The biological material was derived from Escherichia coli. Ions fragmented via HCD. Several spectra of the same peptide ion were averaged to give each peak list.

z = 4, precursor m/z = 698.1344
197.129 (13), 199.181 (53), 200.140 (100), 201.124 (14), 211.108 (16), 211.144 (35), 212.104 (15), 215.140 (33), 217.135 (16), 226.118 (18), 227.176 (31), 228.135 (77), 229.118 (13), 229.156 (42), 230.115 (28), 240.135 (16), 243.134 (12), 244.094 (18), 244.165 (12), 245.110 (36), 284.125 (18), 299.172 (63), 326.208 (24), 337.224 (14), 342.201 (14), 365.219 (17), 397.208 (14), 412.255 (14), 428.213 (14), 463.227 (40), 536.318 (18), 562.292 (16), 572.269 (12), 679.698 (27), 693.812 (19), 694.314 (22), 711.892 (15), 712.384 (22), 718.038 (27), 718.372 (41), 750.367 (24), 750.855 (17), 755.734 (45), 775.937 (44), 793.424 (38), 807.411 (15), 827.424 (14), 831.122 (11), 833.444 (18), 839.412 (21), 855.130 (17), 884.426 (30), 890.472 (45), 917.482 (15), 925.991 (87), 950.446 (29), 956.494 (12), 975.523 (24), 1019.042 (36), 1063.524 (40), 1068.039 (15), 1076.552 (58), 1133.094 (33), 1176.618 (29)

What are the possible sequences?
NLALLLDSVANDKAALTATSRDTFIR
Assignment confidence: near certain

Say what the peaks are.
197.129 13 int LT-H2O
199.181 53 int LL-CO
200.140 100 a2+
201.124 14 int LD-CO
211.108 16 b2-NH3+
211.144 35 ?
212.104 15 ?
215.140 33 int LT
217.135 16 ?
226.118 18 ?
227.176 31 int LL
228.135 77 b2+
229.118 13 int LD
229.156 42 ?
230.115 28 ?
240.135 16 ?
243.134 12 ?
244.094 18 ?
244.165 12 ?
245.110 36 ?
284.125 18 ?
299.172 63 b3+
326.208 24 ?
337.224 14 ?
342.201 14 int LLD
365.219 17 ?
397.208 14 ?
412.255 14 b4+
428.213 14 ?
463.227 40 ?
536.318 18 y4+
562.292 16 ?
572.269 12 ?
679.698 27 y19+++
693.812 19 ?
694.314 22 ?
711.892 15 y13++
712.384 22 y13++ M+1
718.038 27 y20+++
718.372 41 y20+++ M+1
750.367 24 ?
750.855 17 ?
755.734 45 y21+++
775.937 44 y14++
793.424 38 y22+++
807.411 15 ?
827.424 14 ?
831.122 11 y23+++
833.444 18 y15++
839.412 21 ?
855.130 17 ?
884.426 30 ?
890.472 45 y16++
917.482 15 y17-NH3++
925.991 87 y17++
950.446 29 ?
956.494 12 ?
975.523 24 y18++
1019.042 36 y19++
1063.524 40 ?
1068.039 15 y20-NH3++
1076.552 58 y20++
1133.094 33 y21++
1176.618 29 ?

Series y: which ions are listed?
y4, y13, y14, y15, y16, y17, y18, y19, y20, y21, y22 and y23.

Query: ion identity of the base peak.
m/z 200.140: a2+, the first 2 residues (NL), charge 1+, minus CO.

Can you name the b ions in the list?
b2, b3 and b4.